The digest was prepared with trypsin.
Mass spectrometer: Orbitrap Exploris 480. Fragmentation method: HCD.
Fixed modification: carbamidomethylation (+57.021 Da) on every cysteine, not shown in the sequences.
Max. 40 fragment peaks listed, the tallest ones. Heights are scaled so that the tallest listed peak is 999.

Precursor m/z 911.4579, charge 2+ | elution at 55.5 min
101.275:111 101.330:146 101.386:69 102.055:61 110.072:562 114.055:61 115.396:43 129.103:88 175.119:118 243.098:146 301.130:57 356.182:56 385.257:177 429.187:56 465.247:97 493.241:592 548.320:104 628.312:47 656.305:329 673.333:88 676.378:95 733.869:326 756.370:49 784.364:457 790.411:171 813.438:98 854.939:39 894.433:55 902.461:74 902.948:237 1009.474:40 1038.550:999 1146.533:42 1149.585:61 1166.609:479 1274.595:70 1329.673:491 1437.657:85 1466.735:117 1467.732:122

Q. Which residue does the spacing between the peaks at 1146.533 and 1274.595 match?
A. The gap comes to 128.062. The residue that fits is glutamine (Q), residue mass 128.059.

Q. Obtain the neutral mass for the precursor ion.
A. In daltons, 1820.901, from (m/z − 1.00728) × 2.

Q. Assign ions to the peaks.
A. 102.055 = imm(E) | 110.072 = imm(H) | 114.055 = b1 | 175.119 = y1 | 243.098 = b2 | 301.130 = internal HY | 356.182 = b3 | 385.257 = y3 | 429.187 = internal HYQ | 465.247 = a4 | 493.241 = b4 | 548.320 = y4 | 628.312 = a5 | 656.305 = b5 | 676.378 = y5 | 733.869 = y11++ | 756.370 = a6 | 784.364 = b6 | 790.411 = y12++ | 813.438 = y6 | 854.939 = y13++ | 902.948 = p-NH3++ | 1009.474 = b8 | 1038.550 = y8 | 1146.533 = b9 | 1149.585 = y9-NH3 | 1166.609 = y9 | 1274.595 = b10 | 1329.673 = y10 | 1437.657 = b11 | 1466.735 = y11 | 1467.732 = y11 isotope

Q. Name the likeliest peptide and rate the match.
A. (+42.01)-AELHYQPQHQYPLR
Confidence in the match: 99%
Runners-up: none close